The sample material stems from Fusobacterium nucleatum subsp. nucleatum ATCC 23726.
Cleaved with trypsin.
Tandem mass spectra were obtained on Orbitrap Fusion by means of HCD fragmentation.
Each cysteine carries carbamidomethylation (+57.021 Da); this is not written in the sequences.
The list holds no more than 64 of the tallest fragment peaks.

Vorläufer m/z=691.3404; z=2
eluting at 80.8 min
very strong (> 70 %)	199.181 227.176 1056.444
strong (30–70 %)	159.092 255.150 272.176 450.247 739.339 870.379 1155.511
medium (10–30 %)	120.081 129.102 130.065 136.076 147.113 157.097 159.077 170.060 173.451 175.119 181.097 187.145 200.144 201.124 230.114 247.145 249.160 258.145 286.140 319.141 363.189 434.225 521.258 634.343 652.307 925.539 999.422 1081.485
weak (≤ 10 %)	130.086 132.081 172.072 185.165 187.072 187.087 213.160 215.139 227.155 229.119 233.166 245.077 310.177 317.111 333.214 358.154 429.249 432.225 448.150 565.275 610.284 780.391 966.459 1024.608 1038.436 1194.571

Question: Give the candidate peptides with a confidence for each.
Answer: LLVGEMSSDFQR
Match probability: 0.99

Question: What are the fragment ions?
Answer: 120.081 (imm. F), 129.102 (internal-VG-CO), 157.097 (internal-VG), 159.077 (internal-GE-CO), 175.119 (y1), 185.165 (internal-LV-CO), 187.072 (internal-GE), 199.181 (a2), 213.160 (internal-LV), 227.176 (b2), 286.140 (internal-VGE), 450.247 (y3), 565.275 (y4), 652.307 (y5), 739.339 (y6), 870.379 (y7), 999.422 (y8), 1038.436 (y9-H2O), 1056.444 (y9), 1155.511 (y10)
Likely also present: WLDSNMLSASEK, charge 2, m/z 690.83; its peaks: 147.113 (y1), 363.189 (y3), 434.225 (y4), 521.258 (y5), 634.343 (y6), 966.459 (y9), 1081.485 (y10), 1194.571 (y11)